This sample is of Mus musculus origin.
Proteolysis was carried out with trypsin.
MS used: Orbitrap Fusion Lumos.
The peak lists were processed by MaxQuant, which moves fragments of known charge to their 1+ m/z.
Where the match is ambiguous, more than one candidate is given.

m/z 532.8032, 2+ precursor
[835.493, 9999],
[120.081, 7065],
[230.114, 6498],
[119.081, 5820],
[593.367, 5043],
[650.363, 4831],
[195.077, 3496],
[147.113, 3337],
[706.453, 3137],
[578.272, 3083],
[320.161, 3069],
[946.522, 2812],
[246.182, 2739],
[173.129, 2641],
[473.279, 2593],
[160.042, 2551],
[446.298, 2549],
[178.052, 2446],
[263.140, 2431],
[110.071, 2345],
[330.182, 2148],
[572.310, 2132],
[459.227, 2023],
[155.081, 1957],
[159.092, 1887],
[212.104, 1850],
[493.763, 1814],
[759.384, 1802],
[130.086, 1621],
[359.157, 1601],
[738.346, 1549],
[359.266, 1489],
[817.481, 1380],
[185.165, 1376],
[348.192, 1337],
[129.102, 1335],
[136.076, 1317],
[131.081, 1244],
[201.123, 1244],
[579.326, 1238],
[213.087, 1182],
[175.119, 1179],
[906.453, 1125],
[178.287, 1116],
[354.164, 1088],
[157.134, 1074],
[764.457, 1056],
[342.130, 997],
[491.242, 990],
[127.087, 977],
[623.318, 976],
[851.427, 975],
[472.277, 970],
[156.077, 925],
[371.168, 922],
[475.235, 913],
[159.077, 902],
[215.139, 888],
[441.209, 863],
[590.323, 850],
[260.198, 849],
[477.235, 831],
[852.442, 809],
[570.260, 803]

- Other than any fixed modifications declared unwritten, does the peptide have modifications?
  No, none to report.

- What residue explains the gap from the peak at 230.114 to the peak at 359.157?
  The gap equals 129.043 and corresponds to glutamate (E), which has a residue mass of 129.043.

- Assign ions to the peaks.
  {"147.113": "y1 +K", "246.182": "y2 +V", "359.266": "y3 +L", "446.298": "y4 +S", "593.367": "y5 +F", "706.453": "y6 +I", "835.493": "y7 +E", "230.114": "b2 +TQ", "359.157": "b3 +E", "129.102": "y1-H2O", "130.086": "y1-NH3", "215.139": "y4-NH3(2+)", "817.481": "y7-H2O", "946.522": "y8-NH3", "473.279": "y8-H2O(2+)", "212.104": "b2-H2O", "213.087": "b2-NH3", "342.130": "b3-NH3", "173.129": "int. SL-CO", "201.123": "int. SL", "330.182": "int. IFS-H2O", "348.192": "int. IFS", "477.235": "int. EIFS", "120.081": "imm(F)"}

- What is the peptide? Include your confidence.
  TQEIFSLVK (secure)

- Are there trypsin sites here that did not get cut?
  Zero.

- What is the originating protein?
  NACHT, LRR and PYD domains-containing protein 4C (Nlrp4c, Q3TKR3), residues 320 to 328.

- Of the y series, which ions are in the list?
  y1, y2, y3, y4, y5, y6 and y7.